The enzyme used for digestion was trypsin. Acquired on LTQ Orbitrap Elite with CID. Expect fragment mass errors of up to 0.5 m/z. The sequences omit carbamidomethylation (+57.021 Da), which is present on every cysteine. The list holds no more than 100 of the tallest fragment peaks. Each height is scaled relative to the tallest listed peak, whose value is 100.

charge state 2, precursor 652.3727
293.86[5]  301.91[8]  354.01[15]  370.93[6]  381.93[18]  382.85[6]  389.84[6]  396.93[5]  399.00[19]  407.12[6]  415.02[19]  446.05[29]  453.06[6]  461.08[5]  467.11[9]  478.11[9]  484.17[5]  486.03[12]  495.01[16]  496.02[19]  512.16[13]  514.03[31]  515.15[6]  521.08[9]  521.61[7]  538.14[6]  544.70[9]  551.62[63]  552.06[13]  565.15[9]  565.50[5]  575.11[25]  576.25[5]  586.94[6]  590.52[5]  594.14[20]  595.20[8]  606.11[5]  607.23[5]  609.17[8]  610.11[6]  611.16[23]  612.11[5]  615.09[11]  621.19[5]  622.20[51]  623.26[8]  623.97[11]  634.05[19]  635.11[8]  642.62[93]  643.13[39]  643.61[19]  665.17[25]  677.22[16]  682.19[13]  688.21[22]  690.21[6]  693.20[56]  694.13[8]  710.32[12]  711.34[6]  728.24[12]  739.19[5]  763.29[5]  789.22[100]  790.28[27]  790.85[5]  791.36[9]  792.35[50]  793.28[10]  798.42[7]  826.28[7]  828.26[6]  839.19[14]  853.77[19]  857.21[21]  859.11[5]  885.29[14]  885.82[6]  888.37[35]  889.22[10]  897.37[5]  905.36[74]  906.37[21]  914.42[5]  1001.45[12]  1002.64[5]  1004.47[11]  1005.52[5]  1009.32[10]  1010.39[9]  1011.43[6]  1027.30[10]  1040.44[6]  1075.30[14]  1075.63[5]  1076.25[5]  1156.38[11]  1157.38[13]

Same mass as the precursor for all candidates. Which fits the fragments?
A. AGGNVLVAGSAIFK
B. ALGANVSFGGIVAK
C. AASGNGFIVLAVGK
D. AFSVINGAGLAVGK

Best fit: A
Matching b and y ions: 20 for A, 4 for B, 3 for C and 4 for D.

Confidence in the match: 99%
Interpreted peaks:
- 381.93: b5-NH3
- 382.85: b5-NH3 iso1
- 399.00: b5
- 407.12: y3
- 461.08: y4-NH3
- 478.11: y4
- 484.17: a6
- 495.01: b6-NH3
- 512.16: b6
- 565.15: y5
- 594.14: b7-NH3
- 595.20: b7-NH3 iso1
- 611.16: b7
- 612.11: b7 iso1
- 622.20: y6
- 623.26: y6 iso1
- 643.13: parent-H2O(2+)
- 665.17: b8-NH3
- 682.19: b8
- 693.20: y7
- 694.13: y7 iso1
- 739.19: b9
- 792.35: y8
- 793.28: y8 iso1
- 826.28: b10
- 888.37: y9-NH3
- 889.22: y9-NH3 iso1
- 897.37: b11
- 905.36: y9
- 906.37: y9 iso1
- 1004.47: y10
- 1005.52: y10 iso1
- 1157.38: b13